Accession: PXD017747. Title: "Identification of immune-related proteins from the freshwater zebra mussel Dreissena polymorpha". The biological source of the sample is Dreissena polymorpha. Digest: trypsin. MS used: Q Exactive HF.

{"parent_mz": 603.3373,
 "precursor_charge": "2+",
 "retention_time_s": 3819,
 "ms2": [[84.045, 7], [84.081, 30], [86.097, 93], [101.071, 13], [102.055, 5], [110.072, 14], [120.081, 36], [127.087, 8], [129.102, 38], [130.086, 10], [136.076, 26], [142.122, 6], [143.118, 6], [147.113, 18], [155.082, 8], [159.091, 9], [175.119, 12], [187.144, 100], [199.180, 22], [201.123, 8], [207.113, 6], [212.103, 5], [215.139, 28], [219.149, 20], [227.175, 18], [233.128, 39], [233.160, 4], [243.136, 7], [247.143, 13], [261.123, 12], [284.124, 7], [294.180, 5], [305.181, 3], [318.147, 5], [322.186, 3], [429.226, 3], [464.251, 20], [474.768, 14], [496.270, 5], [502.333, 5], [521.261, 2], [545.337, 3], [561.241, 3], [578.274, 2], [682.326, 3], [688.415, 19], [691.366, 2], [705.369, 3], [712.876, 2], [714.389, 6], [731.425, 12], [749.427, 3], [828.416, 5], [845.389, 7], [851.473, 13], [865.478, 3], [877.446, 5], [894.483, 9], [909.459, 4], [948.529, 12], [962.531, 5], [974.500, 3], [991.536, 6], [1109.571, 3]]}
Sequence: TIPYWNK[Carbamyl]LK 80%
Observed mass: 1204.660 Da
Labelled peaks: 147.113 y1, 545.337 y4, 731.425 y5, 894.483 y6, 991.536 y7, 496.270 y7 2+, 215.139 b2, 129.102 y1-H2O, 130.086 y1-NH3, 714.389 y5-NH3, 974.500 y7-NH3, 294.180 b3-H2O, 187.144 a2, 233.128 int. PY-CO, 261.123 int. PY, 561.241 int. PYWN, 84.081 imm(K-NH3), 86.097 imm(L/I), 136.076 imm(Y), 159.091 imm(W)